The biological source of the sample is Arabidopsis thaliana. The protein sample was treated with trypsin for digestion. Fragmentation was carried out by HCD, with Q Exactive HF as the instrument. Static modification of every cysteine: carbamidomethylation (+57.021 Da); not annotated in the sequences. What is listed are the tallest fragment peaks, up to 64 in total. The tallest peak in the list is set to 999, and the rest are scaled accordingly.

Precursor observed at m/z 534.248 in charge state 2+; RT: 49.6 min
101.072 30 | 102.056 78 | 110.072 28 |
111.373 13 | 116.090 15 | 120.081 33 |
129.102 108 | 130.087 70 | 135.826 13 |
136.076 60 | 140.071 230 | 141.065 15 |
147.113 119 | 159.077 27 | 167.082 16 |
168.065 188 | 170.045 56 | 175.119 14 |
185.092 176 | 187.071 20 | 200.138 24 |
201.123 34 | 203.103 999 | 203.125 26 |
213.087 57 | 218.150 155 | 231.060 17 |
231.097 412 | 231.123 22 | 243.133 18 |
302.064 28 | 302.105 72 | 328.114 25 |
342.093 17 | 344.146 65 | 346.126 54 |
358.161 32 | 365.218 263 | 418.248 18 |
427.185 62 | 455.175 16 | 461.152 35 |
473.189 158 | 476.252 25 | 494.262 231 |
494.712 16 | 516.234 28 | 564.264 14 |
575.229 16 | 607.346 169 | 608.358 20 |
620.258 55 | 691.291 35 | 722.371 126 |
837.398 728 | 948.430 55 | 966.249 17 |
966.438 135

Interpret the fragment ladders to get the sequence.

The precursor is at m/z 534.248, its charge is 2+, and its neutral mass is 1066.481 Da.

y ions, from the C-terminus, starting at water plus a proton (19.018):
y1 147.113: +128.095 = K
y2 218.150: +71.037 = A
y3 365.218: +147.068 = F
y4 494.262: +129.044 = E
y5 607.346: +113.084 = L/I
y6 722.371: +115.025 = D
y7 837.398: +115.027 = D
y8 966.438: +129.040 = E
Gap from the last y ion to MH+: 101.05 = T

b series, read from the N-terminus, beginning at a proton (1.007):
b2 231.097: +230.090 = a gap that fits E + T, or M + V (order open)
b3 346.126: +115.029 = D
b4 461.152: +115.026 = D

This spectrum was matched to TEDDIEFAK, which has a computed mass of 1066.482 Da. The mass differences alone cannot distinguish L from I.

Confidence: 0.99
Peak annotations: 147.113 [y1 +K], 218.150 [y2 +A], 365.218 [y3 +F], 494.262 [y4 +E], 607.346 [y5 +I], 722.371 [y6 +D], 837.398 [y7 +D], 966.438 [y8 +E], 231.097 [b2 +TE], 346.126 [b3 +D], 461.152 [b4 +D], 129.102 [y1-H2O], 130.087 [y1-NH3], 200.138 [y2-H2O], 201.123 [y2-NH3], 476.252 [y4-H2O], 948.430 [y8-H2O], 213.087 [b2-H2O], 328.114 [b3-H2O], 203.103 [a2], 231.060 [int. DD], 243.133 [int. IE], 344.146 [int. DDI], 358.161 [int. DIE], 473.189 [int. EDDI], 102.056 [imm(E)], 120.081 [imm(F)]